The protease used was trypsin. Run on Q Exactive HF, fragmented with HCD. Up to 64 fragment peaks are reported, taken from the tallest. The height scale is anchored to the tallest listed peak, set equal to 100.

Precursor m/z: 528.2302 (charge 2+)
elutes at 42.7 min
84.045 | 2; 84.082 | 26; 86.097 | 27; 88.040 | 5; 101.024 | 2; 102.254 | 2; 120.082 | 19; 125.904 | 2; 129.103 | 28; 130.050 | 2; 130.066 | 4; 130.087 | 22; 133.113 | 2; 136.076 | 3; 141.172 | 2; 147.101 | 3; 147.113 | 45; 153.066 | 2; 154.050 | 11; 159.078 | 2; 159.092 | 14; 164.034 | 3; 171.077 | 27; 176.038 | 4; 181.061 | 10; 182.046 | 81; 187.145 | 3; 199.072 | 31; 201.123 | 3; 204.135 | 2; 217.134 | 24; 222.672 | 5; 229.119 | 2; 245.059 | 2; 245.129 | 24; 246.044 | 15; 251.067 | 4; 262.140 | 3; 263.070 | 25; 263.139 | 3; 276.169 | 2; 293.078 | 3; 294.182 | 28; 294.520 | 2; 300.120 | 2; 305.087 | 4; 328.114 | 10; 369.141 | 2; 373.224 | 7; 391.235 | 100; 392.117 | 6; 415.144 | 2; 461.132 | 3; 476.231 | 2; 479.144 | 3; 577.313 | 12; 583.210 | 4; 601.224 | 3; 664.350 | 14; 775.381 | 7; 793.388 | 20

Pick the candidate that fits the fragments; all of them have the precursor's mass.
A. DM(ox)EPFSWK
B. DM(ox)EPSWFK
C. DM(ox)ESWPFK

Which one? C, DM(ox)ESWPFK. Matching b and y ions: 5 for A, 6 for B and 9 for C.

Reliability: 0.99
Marked peaks: y1 147.11 | y2 294.18 | y3 391.24 | y4 577.31 | y5 664.35 | y6 793.39 | b2 263.07 | b3 392.12 | b4 479.14 | y1-H2O 129.10 | y1-NH3 130.09 | y2-H2O 276.17 | y3-H2O 373.22 | y6-H2O 775.38 | b2-CH4SO 199.07 | b2-H2O 245.06 | b3-CH4SO 328.11 | b4-CH4SO 415.14 | b4-H2O 461.13 | b5-CH4SO 601.22 | a1 88.04 | internal-PF-CO 217.13 | internal-PF 245.13 | E-H2O immonium 84.05 | K-NH3 immonium 84.08 | F immonium 120.08 | W immonium 159.09